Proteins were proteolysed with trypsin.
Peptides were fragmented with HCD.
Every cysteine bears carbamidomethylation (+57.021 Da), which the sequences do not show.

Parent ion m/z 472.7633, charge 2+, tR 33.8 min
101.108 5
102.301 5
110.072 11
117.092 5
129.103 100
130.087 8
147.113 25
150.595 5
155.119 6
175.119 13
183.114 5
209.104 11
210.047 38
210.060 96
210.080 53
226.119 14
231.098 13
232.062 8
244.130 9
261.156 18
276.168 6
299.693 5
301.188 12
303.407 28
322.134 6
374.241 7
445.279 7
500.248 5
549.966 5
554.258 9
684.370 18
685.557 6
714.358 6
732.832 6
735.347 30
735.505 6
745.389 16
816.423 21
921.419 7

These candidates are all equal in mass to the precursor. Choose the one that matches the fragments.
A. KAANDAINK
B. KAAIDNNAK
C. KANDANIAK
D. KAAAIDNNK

A, which is KAANDAINK. The b and y ion matches total 8 for A, 3 for B, 5 for C and 5 for D.

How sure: 99%
Annotation: 147.11 y1; 261.16 y2; 374.24 y3; 445.28 y4; 745.39 y7; 816.42 y8; 500.25 b5; 684.37 b7; 129.10 y1-H2O; 130.09 y1-NH3; 244.13 y2-NH3; 183.11 b2-NH3; 554.26 b6-NH3; 101.11 a1